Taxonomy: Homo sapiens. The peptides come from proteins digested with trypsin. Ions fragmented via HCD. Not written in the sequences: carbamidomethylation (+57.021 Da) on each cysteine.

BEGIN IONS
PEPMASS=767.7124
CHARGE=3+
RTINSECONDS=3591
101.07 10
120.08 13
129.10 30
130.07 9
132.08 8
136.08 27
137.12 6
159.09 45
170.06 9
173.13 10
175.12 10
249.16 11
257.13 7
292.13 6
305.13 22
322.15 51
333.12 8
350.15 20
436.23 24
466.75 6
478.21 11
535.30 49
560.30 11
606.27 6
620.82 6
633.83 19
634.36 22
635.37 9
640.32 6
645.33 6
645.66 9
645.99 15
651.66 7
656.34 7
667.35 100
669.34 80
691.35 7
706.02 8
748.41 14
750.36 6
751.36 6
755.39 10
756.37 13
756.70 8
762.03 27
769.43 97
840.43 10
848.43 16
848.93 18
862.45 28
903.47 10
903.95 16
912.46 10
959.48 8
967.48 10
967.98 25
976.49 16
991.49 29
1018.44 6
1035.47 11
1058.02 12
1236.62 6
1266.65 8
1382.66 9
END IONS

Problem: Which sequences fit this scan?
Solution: WYQQWKDFKENNVVFNR
Conf.: 99%

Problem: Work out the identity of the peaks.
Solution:
| m/z | ion |
|---|---|
| 175.12 | y(1) |
| 436.23 | y(3) |
| 535.30 | y(4) |
| 634.36 | y(5) |
| 748.41 | y(6) |
| 862.45 | y(7) |
| 991.49 | y(8) |
| 560.30 | y(9) 2+ |
| 1266.65 | y(10) |
| 633.83 | y(10) 2+ |
| 691.35 | y(11) 2+ |
| 755.39 | y(12) 2+ |
| 848.43 | y(13) 2+ |
| 912.46 | y(14) 2+ |
| 976.49 | y(15) 2+ |
| 1058.02 | y(16) 2+ |
| 350.15 | b(2) |
| 478.21 | b(3) |
| 606.27 | b(4) |
| 1035.47 | b(7) |
| 903.95 | y(14)-NH3 2+ |
| 967.48 | y(15)-H2O 2+ |
| 967.98 | y(15)-NH3 2+ |
| 1018.44 | b(7)-NH3 |
| 322.15 | a(2) |
| 762.03 | p-NH3 3+ |
| 257.13 | internal-QQ |
| 292.13 | internal-YQ |
| 101.07 | Imm-Q |
| 120.08 | Imm-F |
| 136.08 | Imm-Y |
| 159.09 | Imm-W |
| 848.93 | y(13) 2+ iso1 |

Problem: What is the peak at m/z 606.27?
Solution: Peak at m/z 606.27, assigned b(4): the first 4 residues (WYQQ), charge 1+.